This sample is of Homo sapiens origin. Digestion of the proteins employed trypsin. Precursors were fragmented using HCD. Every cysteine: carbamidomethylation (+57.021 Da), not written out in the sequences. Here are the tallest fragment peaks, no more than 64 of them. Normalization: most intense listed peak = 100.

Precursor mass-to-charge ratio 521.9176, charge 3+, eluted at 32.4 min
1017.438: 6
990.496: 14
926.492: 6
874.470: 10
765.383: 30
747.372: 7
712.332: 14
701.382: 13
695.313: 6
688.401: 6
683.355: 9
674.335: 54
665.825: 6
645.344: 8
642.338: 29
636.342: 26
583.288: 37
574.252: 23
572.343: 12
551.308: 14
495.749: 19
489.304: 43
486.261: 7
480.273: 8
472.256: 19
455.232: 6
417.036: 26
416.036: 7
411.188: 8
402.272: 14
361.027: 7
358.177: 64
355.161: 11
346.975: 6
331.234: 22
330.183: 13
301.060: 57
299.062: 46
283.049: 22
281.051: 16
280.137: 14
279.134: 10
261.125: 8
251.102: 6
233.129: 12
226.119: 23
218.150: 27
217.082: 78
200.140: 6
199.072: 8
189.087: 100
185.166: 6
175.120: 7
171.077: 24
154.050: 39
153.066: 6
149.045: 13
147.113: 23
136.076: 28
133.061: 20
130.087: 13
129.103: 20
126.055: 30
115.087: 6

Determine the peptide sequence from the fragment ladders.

Given a precursor m/z of 521.9176 and a charge of 3+, the neutral mass equals 1562.731 Da.

Here is the y series, read from the C-terminus and starting from water plus a proton (19.018):
y1 147.113: +128.095 = K
y2 218.150: +71.037 = A
y3 331.234: +113.084 = L/I
y4 402.272: +71.038 = A
y5 489.304: +87.032 = S
y6 636.342: +147.038 = M(+15.99)
y7 765.383: +129.041 = E
y9 990.496: +225.113 = a gap consistent with P + Q
From the end of the y ladder to the whole peptide (MH+): 573.24 = a gap (residues unknown)

b series read N-terminus first; origin at a proton (1.007):
b2 217.082: +216.075 = a gap consistent with D + T, or E + S
b4 411.188: +194.106 = a gap consistent with P + P
b5 574.252: +163.064 = Y

What the steps support is {216.075}{194.106}Y{225.113}EM[Oxidation]SALAK; they leave the rest open. Mass does not tell L from I, so L stands for either.

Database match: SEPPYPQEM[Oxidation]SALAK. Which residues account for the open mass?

216.075 = SE (calculated 216.075)
194.106 = PP (calculated 194.106)
225.113 = PQ (calculated 225.111)
Whole peptide: calculated 1562.729 Da, measured 1562.731.

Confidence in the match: 99%
Annotation:
  129.103 y1-H2O
  130.087 y1-NH3
  136.076 Y immonium
  147.113 y1
  189.087 a2
  199.072 b2-H2O
  200.140 y2-H2O
  217.082 b2
  218.150 y2
  226.119 int PQ
  233.129 int PY-CO
  261.125 int PY
  331.234 y3
  355.161 int PQE
  358.177 int PPY
  402.272 y4
  411.188 b4
  455.232 int PPYP
  489.304 y5
  495.749 y9++
  572.343 y6-CH4SO
  574.252 b5
  583.288 int PPYPQ
  636.342 y6
  642.338 y12-CH4SO++
  665.825 y12-NH3++
  674.335 y12++
  701.382 y7-CH4SO
  712.332 int PPYPQE
  747.372 y7-H2O
  765.383 y7
  926.492 y9-CH4SO
  990.496 y9